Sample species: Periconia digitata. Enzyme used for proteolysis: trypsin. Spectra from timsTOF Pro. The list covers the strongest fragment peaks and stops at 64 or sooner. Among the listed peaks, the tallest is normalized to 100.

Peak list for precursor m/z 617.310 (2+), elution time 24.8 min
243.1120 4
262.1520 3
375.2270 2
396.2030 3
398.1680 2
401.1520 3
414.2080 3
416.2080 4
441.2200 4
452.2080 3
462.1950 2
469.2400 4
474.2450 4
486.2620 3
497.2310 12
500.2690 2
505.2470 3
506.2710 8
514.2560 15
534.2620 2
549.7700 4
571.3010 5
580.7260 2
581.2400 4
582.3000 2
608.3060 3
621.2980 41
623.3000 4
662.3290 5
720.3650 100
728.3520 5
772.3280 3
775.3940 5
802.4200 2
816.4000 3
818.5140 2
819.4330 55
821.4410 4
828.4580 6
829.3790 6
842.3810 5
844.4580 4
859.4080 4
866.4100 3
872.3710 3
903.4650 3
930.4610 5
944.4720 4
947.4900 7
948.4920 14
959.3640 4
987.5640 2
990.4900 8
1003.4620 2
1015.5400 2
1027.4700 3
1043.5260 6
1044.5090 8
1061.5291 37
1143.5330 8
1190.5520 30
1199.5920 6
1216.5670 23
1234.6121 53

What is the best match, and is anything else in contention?
TANQVVDMISR
Reliability: very high, 99%
Next best: none

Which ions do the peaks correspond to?
262.1520 y2, 398.1680 b4-17, 474.2450 y8^2+, 486.2620 a5, 497.2310 b5-17, 506.2710 y4, 514.2560 b5, 608.3060 parent-18^2+, 621.2980 y5, 720.3650 y6, 728.3520 b7, 819.4330 y7, 930.4610 y8-17, 947.4900 y8, 1043.5260 y9-18, 1044.5090 y9-17, 1061.5291 y9